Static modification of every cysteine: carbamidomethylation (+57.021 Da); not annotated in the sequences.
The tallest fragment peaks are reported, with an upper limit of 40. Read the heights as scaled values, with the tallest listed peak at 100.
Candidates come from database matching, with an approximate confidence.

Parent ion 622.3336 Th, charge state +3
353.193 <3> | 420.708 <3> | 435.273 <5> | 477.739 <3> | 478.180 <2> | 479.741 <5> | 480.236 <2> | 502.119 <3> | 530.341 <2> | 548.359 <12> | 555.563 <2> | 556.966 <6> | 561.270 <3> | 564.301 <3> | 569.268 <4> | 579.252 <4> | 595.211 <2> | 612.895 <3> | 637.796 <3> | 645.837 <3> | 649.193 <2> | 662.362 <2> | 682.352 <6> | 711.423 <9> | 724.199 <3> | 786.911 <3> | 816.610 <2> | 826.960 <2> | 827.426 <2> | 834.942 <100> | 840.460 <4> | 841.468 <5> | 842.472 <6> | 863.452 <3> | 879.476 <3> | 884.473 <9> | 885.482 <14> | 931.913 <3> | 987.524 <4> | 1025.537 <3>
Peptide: PVPARDEIFEYIIFR, 99%
Modified residues: none; Chemical formula: C89H133N21O23; Calculated monoisotopic mass: 1863.9883 Da; Precursor mass error: -5.0 ppm; Intensity explained: 64%; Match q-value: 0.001; Measured neutral mass: 1863.979 Da
Ion assignments:
353.193 <3> (n/a) | 420.708 <3> (n/a) | 435.273 <5> (y3) | 477.739 <3> (n/a) | 478.180 <2> (n/a) | 479.741 <5> (n/a) | 480.236 <2> (n/a) | 502.119 <3> (n/a) | 530.341 <2> (y4-H2O) | 548.359 <12> (y4) | 555.563 <2> (n/a) | 556.966 <6> (y13^3) | 561.270 <3> (n/a) | 564.301 <3> (n/a) | 569.268 <4> (int PARDE) | 579.252 <4> (n/a) | 595.211 <2> (n/a) | 612.895 <3> (n/a) | 637.796 <3> (n/a) | 645.837 <3> (n/a) | 649.193 <2> (n/a) | 662.362 <2> (n/a) | 682.352 <6> (int PARDEI) | 711.423 <9> (y5) | 724.199 <3> (n/a) | 786.911 <3> (n/a) | 816.610 <2> (n/a) | 826.960 <2> (n/a) | 827.426 <2> (n/a) | 834.942 <100> (y13^2) | 840.460 <4> (y6) | 841.468 <5> (n/a) | 842.472 <6> (n/a) | 863.452 <3> (n/a) | 879.476 <3> (n/a) | 884.473 <9> (y14^2) | 885.482 <14> (n/a) | 931.913 <3> (n/a) | 987.524 <4> (y7) | 1025.537 <3> (b9)

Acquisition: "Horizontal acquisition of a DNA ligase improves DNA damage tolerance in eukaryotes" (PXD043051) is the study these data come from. The material is from Adineta vaga. Sample conditions: material: whole animal soluble protein extract. Peptides were produced with trypsin as the protease. Mass spectrometer: timsTOF Pro.